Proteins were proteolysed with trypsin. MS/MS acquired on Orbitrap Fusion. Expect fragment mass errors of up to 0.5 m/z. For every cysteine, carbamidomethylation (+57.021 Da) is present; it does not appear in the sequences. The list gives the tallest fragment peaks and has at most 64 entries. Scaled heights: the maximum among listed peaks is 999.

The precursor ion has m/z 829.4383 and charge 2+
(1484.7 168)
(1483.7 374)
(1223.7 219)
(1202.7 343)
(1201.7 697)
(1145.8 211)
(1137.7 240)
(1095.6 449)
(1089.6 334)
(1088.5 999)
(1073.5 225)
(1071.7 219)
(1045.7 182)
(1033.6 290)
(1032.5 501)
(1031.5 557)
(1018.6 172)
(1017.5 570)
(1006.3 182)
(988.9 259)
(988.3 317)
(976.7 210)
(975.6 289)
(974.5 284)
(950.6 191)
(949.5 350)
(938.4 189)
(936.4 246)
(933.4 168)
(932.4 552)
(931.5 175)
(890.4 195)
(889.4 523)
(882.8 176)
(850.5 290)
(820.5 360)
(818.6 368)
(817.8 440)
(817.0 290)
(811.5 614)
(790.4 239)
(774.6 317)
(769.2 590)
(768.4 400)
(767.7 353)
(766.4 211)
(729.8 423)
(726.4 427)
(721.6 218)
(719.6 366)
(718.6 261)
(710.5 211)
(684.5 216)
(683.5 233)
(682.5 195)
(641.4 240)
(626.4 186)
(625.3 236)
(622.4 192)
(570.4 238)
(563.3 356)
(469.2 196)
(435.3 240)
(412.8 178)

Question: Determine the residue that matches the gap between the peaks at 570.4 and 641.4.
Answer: Gap of 71.0 observed, consistent with residue mass 71.0 for alanine (A).

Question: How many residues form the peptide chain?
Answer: 14 residues long.

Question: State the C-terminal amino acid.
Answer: Arginine (R)

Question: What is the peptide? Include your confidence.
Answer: GASQIIAQYYQFIR
P(correct): 99%

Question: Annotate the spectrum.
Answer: 435.3 (y3); 563.3 (y4); 570.4 (b6); 641.4 (b7); 726.4 (y5); 820.5 (prec-H2O 2+); 889.4 (y6); 890.4 (y6 isotope); 932.4 (b9); 933.4 (b9 isotope); 1017.5 (y7); 1018.6 (y7 isotope); 1088.5 (y8); 1089.6 (y8 isotope); 1095.6 (b10); 1201.7 (y9); 1202.7 (y9 isotope); 1223.7 (b11); 1483.7 (b13); 1484.7 (b13 isotope)

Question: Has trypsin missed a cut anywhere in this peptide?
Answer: Zero.

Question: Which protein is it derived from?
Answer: Glutamate decarboxylase (KP509_34G036400, A0A8T2QKI9), residues 324 to 337.

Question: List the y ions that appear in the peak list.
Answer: y3, y4, y5, y6, y7, y8 and y9.

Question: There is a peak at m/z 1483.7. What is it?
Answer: m/z 1483.7: b13, the first 13 residues (GASQIIAQYYQFI), charge 1+.